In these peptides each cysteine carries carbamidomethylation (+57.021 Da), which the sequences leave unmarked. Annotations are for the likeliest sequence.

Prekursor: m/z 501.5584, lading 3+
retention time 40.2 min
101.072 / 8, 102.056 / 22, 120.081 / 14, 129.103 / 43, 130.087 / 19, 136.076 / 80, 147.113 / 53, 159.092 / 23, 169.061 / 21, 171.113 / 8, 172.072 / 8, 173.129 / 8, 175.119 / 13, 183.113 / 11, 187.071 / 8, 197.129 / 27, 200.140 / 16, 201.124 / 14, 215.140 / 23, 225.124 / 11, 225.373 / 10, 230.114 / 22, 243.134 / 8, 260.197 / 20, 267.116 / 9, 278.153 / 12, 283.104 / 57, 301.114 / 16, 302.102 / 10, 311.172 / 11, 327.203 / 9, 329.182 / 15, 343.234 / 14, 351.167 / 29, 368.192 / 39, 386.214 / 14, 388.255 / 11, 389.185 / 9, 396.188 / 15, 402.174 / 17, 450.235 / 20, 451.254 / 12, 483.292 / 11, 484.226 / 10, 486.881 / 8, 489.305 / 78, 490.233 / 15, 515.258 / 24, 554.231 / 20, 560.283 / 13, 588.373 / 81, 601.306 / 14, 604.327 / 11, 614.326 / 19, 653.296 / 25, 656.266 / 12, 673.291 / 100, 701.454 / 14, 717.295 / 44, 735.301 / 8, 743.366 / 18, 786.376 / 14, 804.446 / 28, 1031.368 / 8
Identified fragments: 147.11 [y1 +K], 278.15 [y2 +M], 554.23 [y4 +M[+15.9949]E], 717.30 [y5 +Y], 673.29 [b6], 786.38 [b7 +L], 129.10 [y1-H2O], 130.09 [y1-NH3], 389.19 [y3-H2O], 490.23 [y4-CH4SO], 653.30 [y5-CH4SO], 656.27 [b6-NH3], 102.06 [immonium E], 136.08 [immonium Y]
ID: TREGNDLYM[+15.9949]EMK
How sure: strong, 90%
Modified residues: oxidation on M9; Theoretical neutral mass: 1501.6541 Da; Precursor mass error: -0.5 ppm; Explained intensity: 34%; Neutral mass: 1501.653 Da; Order taken from the database: T1-D6, M9-E10
Likely co-fragmented peptide: EGNIVTQIK [z=2] - 187.07 [b2], 260.20 [y2], 301.11 [b3], 388.26 [y3], 489.31 [y4], 588.37 [y5], 701.45 [y6]

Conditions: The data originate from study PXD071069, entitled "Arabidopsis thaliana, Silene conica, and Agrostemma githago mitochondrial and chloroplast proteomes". Sample conditions: organism: Arabidopsis thaliana; strain: Col-0; material: purified chloroplasts from rosette leaves; time: about 9 weeks after sowing; medium: potting mix, short day (10 h light); extract: PreOmics iST lysis, S-trap tryptic digest. Digestion protease: trypsin. Instrument: Q Exactive HF; fragmentation: HCD.